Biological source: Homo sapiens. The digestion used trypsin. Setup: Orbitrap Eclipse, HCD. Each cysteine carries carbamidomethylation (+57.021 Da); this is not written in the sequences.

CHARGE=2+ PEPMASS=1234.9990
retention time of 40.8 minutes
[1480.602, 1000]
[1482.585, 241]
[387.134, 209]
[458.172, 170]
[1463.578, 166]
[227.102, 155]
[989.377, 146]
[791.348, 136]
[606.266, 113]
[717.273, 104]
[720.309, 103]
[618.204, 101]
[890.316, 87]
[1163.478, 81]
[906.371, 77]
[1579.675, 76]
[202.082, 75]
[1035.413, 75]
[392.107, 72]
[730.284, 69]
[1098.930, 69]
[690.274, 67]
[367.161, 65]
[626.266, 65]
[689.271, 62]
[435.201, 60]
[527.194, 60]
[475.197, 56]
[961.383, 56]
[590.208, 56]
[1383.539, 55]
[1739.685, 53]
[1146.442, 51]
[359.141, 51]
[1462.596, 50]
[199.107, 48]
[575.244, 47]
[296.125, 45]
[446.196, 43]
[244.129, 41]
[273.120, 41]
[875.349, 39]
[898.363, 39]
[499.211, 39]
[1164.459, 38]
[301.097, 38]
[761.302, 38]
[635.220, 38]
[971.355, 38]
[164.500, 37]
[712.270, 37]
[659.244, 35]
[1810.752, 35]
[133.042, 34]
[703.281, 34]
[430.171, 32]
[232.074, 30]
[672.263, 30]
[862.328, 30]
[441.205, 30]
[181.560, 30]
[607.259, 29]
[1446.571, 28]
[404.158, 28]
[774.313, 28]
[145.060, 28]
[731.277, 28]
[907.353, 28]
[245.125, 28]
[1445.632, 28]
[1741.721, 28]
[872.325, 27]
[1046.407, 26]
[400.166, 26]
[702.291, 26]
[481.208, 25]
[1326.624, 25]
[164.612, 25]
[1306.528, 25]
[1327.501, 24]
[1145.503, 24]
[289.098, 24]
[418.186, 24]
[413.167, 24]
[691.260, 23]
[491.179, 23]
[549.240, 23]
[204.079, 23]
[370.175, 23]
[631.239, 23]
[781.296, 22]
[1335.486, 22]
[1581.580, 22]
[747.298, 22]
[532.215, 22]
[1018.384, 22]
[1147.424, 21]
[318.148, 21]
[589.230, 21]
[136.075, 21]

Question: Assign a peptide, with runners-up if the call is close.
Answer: SGGAPECACVPGYQEDANGNCQK
Confidence in the match: 99%
Lower-ranked matches: none

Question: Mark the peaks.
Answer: imm(C(cam)) (133.042), imm(Y) (136.075), b2 (145.060), int(PE-CO) (199.107), b3 (202.082), int(CA-CO) (204.079), int(PE) (227.102), int(CA) (232.074), a4 (245.125), b4 (273.120), int(CQ) (289.098), b5 (370.175), int(PEC) (387.134), int(CAC) (392.107), y3 (435.201), int(APEC) (458.172), b6-H2O (481.208), b6 (499.211), y4-NH3 (532.215), y4 (549.240), int(PGYQE) (575.244), y5-NH3 (589.230), y5 (606.266), int(PECAC) (618.204), b7 (659.244), int(PGYQED) (690.274), a8 (702.291), y6-NH3 (703.281), b8-H2O (712.270), int(PECACV) (717.273), y6 (720.309), b8 (730.284), y7-NH3 (774.313), y7 (791.348), b9 (890.316), y8 (906.371), a10 (961.383), b10-H2O (971.355), b10 (989.377), y9-NH3 (1018.384), y9 (1035.413), y19++ (1098.930), y10-NH3 (1146.442), y10 (1163.478), b13 (1306.528), y12 (1383.539), y13-H2O (1462.596), y13-NH3 (1463.578), y13 (1480.602), y14 (1579.675), y15 (1739.685), y16 (1810.752)

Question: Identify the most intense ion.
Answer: The ion y13 accounts for m/z 1480.602: the last 13 residues (PGYQEDANGNCQK), charge 1+.

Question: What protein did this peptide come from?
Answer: Mucin-13 (MUC13, Q9H3R2), residues 383 to 405.

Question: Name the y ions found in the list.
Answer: y3, y4, y5, y6, y7, y8, y9, y10, y12, y13, y14, y15, y16 and y19.